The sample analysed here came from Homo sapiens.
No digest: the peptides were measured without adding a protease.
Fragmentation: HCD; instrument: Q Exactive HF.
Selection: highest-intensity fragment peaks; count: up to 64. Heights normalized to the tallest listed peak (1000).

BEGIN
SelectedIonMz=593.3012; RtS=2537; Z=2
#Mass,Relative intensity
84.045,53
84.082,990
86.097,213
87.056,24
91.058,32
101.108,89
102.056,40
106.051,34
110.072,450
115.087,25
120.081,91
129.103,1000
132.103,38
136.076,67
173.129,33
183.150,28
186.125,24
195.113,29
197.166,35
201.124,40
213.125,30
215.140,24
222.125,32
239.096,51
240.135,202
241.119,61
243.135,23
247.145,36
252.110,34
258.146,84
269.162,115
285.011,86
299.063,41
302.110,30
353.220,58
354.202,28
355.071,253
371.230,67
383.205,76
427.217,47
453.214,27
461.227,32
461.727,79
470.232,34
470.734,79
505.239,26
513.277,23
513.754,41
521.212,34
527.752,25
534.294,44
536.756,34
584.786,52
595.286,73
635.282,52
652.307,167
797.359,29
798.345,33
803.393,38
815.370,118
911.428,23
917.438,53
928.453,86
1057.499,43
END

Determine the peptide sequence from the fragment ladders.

Precursor m/z 593.3012 at 2+ works out to 1184.588 Da neutral mass.

y ions in order from the C-terminus, measured from water plus a proton (19.018):
y1 132.103: +113.085 = L/I
y2 269.162: +137.059 = H
y3 383.205: +114.043 = N
y5 595.286: +212.081 = a gap that may be D + P (this step gives no order)
y6 652.307: +57.021 = G
y7 815.370: +163.063 = Y
y8 928.453: +113.083 = L/I
y9 1057.499: +129.046 = E
From the last y ion to the whole peptide (MH+): 128.10 = K

b series (read from the N-terminus; start 1.007, a proton):
b2 258.146: +257.139 = a gap that may be E + K, or R + T (this step gives no order)
b3 371.230: +113.084 = L/I
b4 534.294: +163.064 = Y
b? 803.393: +269.099 = a gap of unknown composition
b? 917.438: +114.045 = N
The whole peptide (MH+ - H2O) lies 250.15 above the last b ion, matching a gap that may be H + L/I (this step gives no order)

Sequence with mass gaps: KELYG[212.081]NHL. Read L as L or I.

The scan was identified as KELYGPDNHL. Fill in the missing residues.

PD accounts for the 212.081 gap (calc. 212.080).
Its calculated mass is 1184.583 Da, and the precursor gives 1184.588.

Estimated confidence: 0.99
What each peak is: 132.103 = y1, 269.162 = y2, 383.205 = y3, 595.286 = y5, 652.307 = y6, 815.370 = y7, 928.453 = y8, 1057.499 = y9, 258.146 = b2, 371.230 = b3, 534.294 = b4, 803.393 = b7, 917.438 = b8, 527.752 = b9(2+), 635.282 = y6-17, 797.359 = y7-18, 798.345 = y7-17, 911.428 = y8-17, 240.135 = b2-18, 241.119 = b2-17, 353.220 = b3-18, 354.202 = b3-17, 101.108 = a1, 584.786 = precursor-17(2+), 215.140 = int(EL-28), 243.135 = int(EL), 252.110 = int(NH), 84.045 = immonium E-18, 84.082 = immonium K-17, 86.097 = immonium L/I, 87.056 = immonium N, 102.056 = immonium E, 110.072 = immonium H, 136.076 = immonium Y